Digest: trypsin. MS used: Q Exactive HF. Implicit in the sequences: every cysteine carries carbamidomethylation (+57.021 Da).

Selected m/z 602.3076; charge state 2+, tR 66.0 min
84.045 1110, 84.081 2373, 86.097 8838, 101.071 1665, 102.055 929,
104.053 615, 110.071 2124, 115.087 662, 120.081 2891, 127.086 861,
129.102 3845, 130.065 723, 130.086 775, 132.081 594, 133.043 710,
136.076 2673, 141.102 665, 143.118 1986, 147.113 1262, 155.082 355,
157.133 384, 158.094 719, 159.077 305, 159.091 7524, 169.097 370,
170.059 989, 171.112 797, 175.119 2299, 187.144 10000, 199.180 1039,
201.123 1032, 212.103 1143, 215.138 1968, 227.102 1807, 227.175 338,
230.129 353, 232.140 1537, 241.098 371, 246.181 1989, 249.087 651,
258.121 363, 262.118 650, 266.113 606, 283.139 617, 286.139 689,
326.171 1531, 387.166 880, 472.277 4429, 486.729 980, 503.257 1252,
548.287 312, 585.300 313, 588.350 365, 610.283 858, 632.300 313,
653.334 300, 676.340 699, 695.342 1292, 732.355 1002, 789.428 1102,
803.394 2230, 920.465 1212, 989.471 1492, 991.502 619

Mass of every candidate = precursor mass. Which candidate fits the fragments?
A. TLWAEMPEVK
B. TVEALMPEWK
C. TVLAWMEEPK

Choose A, TLWAEMPEVK. Ion matches (b and y): 7 for A, 2 for B and 2 for C.

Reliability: 0.99
Assignments: 84.045 imm E-H2O | 84.081 imm K-NH3 | 86.097 imm L/I | 102.055 imm E | 104.053 imm M | 129.102 y1-H2O | 130.086 y1-NH3 | 147.113 y1 | 159.091 imm W | 187.144 a2 | 215.138 b2 | 227.102 internal PE | 230.129 internal WA-CO | 246.181 y2 | 258.121 internal WA | 326.171 internal PEV | 387.166 internal WAE | 472.277 y4 | 486.729 y8-NH3++ | 585.300 y5-H2O | 732.355 y6 | 803.394 y7 | 989.471 y8